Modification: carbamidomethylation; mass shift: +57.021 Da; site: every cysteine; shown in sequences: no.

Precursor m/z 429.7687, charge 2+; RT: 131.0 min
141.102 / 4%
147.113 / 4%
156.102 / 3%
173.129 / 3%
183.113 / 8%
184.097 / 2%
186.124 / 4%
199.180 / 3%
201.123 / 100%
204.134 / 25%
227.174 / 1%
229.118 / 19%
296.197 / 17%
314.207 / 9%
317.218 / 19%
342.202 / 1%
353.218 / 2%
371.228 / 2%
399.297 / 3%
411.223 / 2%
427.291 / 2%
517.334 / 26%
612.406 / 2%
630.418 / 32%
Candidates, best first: {"DLLSLIGK": "likely, 80%"}
Neutral mass: 857.523 Da
Ions assigned:
ion	m/z
a2	201.12
y6	630.42
y5	517.33
y2	204.13
y3	317.22
b2	229.12
a3	314.21
y2-H2O	186.12
y1	147.11
internal LL-CO	199.18
internal SLIG	371.23
y6-H2O	612.41
internal LLSL	427.29
b4-H2O	411.22
b3	342.20
internal LL	227.17

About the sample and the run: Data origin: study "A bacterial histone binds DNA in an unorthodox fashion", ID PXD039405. Conditions of this sample: organism: Bdellovibrio bacteriovorus; material: cells; extract: whole cell extract; method: Q Exactive, HCD, 120 min gradient. enzyme=trypsin. MS2 fragmentation method: HCD.